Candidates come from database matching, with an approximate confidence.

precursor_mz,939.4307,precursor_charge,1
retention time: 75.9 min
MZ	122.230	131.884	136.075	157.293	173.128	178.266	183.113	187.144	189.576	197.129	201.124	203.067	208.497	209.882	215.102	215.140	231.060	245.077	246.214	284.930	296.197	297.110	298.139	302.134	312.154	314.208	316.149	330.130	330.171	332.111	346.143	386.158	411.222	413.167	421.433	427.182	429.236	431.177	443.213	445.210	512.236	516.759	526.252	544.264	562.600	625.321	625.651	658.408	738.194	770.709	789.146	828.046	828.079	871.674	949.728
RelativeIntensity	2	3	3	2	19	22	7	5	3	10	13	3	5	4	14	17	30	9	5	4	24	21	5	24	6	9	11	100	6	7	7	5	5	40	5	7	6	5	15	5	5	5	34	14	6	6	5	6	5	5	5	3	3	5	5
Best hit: DDVLTVDY
Match confidence: 98%
Monoisotopic mass: 938.4233 Da | Mass error: +0.1 ppm | Backbone bonds with an ion: 5 of 7 | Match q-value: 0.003 | Species: Homo sapiens | Observed mass: 938.423 Da | Order not fixed by the main ion series: D7-Y8
Annotated peaks: b3 at 330.130, b5-H2O at 526.252, b2 at 231.060, int(VLT-H2O) at 296.197, a3 at 302.134, y2 at 297.110, int(TV-CO) at 173.128, int(LT) at 215.140, b4 at 443.213, int(DV) at 215.102, b5 at 544.264, int(TV) at 201.124, int(TVD) at 316.149, int(LT-H2O) at 197.129, int(VLT) at 314.208, int(TV-H2O) at 183.113, int(DVLT) at 429.236, b6-H2O at 625.321, int(TVD-H2O) at 298.139, int(LT-CO) at 187.144, a2 at 203.067, imm Y at 136.075

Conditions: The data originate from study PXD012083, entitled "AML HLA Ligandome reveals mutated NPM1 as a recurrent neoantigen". The biological source of the sample is Homo sapiens. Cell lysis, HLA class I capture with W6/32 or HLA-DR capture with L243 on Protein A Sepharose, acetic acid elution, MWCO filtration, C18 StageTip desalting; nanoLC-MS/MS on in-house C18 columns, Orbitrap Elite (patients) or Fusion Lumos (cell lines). Experimental condition: clinical group: acute myeloid leukemia; extract: HLA-bound peptides (immunoprecipitation). Note that the peptides were measured with no protease digestion. Fragmentation mode: HCD.